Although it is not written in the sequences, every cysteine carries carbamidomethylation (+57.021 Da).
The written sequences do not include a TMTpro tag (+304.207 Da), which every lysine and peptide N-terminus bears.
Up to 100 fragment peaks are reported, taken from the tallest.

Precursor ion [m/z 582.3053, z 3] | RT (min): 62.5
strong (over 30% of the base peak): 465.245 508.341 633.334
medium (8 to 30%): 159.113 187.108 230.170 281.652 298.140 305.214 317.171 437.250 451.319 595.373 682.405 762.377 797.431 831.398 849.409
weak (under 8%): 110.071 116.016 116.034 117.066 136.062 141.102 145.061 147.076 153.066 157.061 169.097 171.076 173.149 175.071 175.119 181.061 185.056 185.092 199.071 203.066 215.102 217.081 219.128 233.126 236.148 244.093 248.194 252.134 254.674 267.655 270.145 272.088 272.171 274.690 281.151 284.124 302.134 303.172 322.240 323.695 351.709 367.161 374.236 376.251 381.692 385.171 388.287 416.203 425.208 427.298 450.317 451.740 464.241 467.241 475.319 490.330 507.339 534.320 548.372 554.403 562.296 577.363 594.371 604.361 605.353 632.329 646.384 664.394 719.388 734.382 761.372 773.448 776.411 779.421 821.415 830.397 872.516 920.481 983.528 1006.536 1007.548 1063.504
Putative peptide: CPAESVDSSGK
Probability: 99%
Other contenders: none
Modified residues: only the fixed ones; Elemental formula: C60[13C]14H123N15[15N]4O26S; Matched intensity: 70%; Source protein: Ankycorbin (RAI14, Q9P0K7); Location: 110-120; Precursor neutral mass: 1743.894 Da; Residues whose order the peaks leave open: none
Peak labels: 465.245: b1 | 508.341: y2 | 633.334: b3 | 762.377: b4 | 831.398: b5-H2O | 595.373: y3 | 159.113: internal SV-CO | 849.409: b5 | 451.319: y1 | 797.431: y5 | 682.405: y4 | 305.214: intact tag | 298.140: internal PAE | 437.250: a1 | 187.108: internal SV | 169.097: internal PA | 199.071: internal ES-H2O | 175.071: internal SS | 302.134: internal SVD | 734.382: a4 | 779.421: y5-H2O | 141.102: internal PA-CO | 215.102: internal VD | 203.066: internal DS | 157.061: internal SS-H2O | 821.415: a5 | 147.076: internal SS-CO | 562.296: b2 | 577.363: y3-H2O | 217.081: internal ES | 185.056: internal DS-H2O | 664.394: y4-H2O | 284.124: internal SVD-H2O | 385.171: internal PAES | 983.528: y7 | 1063.504: b7 | 145.061: internal SG | 254.674: y2++ | 490.330: y2-H2O | 117.066: internal SG-CO

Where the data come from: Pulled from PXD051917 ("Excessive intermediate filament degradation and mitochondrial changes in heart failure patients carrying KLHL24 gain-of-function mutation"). organism=Homo sapiens. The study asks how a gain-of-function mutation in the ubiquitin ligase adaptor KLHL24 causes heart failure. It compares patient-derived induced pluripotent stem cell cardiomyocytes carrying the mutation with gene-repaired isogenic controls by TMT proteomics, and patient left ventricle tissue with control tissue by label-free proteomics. The proteins had been digested by trypsin. Fragmentation: HCD; instrument: Orbitrap Exploris 480.